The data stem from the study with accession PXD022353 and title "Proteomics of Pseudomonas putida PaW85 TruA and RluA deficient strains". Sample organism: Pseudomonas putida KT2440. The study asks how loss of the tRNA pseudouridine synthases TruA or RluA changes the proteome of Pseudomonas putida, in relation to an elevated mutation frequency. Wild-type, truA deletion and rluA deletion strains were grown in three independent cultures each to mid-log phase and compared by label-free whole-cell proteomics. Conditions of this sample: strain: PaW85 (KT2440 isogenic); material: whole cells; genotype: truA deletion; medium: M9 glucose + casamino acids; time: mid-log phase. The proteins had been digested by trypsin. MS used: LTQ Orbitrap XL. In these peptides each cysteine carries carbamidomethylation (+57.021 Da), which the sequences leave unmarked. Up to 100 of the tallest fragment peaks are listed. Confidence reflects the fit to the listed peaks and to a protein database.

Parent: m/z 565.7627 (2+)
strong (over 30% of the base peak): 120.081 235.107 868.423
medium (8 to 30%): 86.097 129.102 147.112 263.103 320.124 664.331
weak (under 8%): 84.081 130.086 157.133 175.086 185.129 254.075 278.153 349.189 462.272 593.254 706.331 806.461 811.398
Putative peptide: DFGFSDIAMK, favoured, 80%; or DFGFTDVAMK, outside chance, 20%
The evidence is split between these peptides.
Neutral mass: 1129.511 Da
What each peak is (top candidate):
84.081,imm. K-NH3
86.097,imm. L/I
120.081,imm. F
129.102,y1-H2O
130.086,y1-NH3
147.112,y1
157.133,IA-CO internal
185.129,IA internal
235.107,a2
263.103,b2
278.153,y2
320.124,b3
349.189,y3
462.272,y4
664.331,y6
811.398,y7
868.423,y8